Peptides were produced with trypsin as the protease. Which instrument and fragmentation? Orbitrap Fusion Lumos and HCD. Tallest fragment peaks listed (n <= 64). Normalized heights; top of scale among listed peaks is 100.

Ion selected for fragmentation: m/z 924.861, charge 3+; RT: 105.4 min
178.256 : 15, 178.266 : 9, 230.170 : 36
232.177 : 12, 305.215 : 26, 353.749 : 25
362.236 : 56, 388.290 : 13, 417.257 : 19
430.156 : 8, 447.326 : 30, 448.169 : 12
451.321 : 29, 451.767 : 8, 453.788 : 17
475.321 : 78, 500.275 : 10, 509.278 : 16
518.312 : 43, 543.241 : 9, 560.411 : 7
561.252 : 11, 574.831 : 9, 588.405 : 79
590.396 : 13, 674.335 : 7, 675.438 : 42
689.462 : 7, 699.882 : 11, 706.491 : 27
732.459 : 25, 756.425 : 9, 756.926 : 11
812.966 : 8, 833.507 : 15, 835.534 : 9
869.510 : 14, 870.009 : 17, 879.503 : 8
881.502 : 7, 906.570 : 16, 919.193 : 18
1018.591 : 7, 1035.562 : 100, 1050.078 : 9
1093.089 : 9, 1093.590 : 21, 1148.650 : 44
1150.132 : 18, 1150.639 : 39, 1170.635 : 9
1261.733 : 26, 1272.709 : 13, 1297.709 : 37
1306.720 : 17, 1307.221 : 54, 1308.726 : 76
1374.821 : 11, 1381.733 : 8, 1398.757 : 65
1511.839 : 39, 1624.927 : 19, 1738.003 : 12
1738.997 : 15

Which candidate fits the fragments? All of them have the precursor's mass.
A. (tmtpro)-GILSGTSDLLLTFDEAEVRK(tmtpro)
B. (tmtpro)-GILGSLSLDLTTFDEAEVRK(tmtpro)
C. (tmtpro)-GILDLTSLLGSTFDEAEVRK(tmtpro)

(tmtpro)-GILSGTSDLLLTFDEAEVRK(tmtpro), listed as A.

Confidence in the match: 99%
Explained peaks: {"305.22": "whole tag", "353.75": "y3(2+)", "362.24": "b1", "447.33": "a2", "451.32": "y1", "453.79": "y5(2+)", "475.32": "b2", "518.31": "y6(2+)", "560.41": "a3", "588.41": "b3", "590.40": "y2-NH3", "675.44": "b4", "689.46": "y3-NH3", "699.88": "y9(2+)", "706.49": "y3", "732.46": "b5", "756.43": "y10(2+)", "756.93": "y10(2+) iso1", "812.97": "y11(2+)", "833.51": "b6", "835.53": "y4", "869.51": "y12(2+)", "870.01": "y12(2+) iso1", "906.57": "y5", "919.19": "p-NH3(3+)", "1018.59": "y6-NH3", "1035.56": "b8", "1093.09": "y17(2+)", "1093.59": "y17(2+) iso1", "1148.65": "b9", "1150.64": "y7", "1261.73": "b10", "1297.71": "y8", "1374.82": "b11", "1381.73": "y9-NH3", "1398.76": "y9", "1511.84": "y10", "1624.93": "y11", "1738.00": "y12", "1739.00": "y12 iso1"}